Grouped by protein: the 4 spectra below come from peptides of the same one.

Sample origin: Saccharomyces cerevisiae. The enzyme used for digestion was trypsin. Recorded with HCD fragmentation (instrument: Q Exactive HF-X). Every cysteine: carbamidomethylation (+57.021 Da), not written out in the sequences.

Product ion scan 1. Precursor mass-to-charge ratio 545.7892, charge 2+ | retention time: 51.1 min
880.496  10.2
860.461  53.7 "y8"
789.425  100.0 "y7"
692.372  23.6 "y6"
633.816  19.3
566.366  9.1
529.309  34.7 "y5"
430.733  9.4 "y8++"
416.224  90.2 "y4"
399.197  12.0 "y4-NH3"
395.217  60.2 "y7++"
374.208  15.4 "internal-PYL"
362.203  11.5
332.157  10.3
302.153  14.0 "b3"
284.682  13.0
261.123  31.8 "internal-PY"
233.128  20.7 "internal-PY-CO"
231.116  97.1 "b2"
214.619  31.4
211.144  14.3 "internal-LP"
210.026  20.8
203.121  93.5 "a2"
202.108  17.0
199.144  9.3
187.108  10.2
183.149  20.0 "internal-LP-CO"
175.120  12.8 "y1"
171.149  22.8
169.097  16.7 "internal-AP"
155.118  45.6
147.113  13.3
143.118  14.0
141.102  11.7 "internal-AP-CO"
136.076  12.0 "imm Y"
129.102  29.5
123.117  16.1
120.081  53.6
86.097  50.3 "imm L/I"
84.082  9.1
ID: VMAPYLPGSR (0.99)

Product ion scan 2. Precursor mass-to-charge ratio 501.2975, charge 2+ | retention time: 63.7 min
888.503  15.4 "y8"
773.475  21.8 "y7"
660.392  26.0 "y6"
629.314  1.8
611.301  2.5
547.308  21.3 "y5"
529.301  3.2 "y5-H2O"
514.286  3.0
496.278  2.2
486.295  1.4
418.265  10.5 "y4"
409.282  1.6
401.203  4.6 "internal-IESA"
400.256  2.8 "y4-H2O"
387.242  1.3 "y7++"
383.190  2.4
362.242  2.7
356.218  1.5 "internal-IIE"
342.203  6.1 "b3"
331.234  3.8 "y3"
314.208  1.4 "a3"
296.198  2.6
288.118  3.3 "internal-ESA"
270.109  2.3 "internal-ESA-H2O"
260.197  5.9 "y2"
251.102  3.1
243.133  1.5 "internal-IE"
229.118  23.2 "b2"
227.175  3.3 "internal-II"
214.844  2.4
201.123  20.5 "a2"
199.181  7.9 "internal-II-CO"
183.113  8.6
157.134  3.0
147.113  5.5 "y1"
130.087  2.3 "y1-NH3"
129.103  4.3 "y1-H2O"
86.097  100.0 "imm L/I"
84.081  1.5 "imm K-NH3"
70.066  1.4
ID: LDIIESALK (0.99)

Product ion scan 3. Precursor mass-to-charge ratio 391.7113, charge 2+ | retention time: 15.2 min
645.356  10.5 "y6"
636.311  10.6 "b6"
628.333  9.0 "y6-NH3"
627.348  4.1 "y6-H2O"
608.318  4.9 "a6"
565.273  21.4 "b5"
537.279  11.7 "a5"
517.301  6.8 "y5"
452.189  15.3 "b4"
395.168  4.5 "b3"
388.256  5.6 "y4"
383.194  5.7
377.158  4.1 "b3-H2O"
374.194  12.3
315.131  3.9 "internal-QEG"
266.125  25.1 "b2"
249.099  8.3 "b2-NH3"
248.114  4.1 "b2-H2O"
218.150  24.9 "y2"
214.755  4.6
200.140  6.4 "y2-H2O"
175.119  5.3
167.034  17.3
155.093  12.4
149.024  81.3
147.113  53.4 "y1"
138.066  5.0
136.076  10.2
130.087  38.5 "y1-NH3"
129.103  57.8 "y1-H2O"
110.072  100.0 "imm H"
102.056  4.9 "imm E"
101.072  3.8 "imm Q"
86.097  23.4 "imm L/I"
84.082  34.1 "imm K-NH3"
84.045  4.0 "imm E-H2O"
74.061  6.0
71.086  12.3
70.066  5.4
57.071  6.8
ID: HQEGLAK (0.99)

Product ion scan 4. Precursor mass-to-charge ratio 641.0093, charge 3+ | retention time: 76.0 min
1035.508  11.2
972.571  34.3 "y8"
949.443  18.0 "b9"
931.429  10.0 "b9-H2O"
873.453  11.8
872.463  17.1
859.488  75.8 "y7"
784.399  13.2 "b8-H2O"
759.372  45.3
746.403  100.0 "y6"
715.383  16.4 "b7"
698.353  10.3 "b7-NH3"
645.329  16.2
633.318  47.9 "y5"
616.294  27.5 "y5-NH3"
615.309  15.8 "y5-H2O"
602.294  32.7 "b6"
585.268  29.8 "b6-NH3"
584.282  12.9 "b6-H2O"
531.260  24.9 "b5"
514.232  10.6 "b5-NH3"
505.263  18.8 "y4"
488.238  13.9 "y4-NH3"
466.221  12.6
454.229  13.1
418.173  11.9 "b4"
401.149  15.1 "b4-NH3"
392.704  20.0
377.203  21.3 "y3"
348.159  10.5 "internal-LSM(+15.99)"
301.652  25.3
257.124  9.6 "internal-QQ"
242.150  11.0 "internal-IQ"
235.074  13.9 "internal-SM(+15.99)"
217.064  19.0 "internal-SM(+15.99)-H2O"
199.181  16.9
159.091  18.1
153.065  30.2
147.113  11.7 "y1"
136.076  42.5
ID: QAAM(+15.99)IALSM(+15.99)ILIQQTEK (0.99)

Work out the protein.
26S proteasome regulatory subunit RPN2 (RPN2, P32565).

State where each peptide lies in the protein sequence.
LDIIESALK (163-171), VMAPYLPGSR (385-394), QAAMIALSMILIQQTEK (654-670), HQEGLAK (690-696).

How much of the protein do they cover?
43 of the 945 residues, or 5%.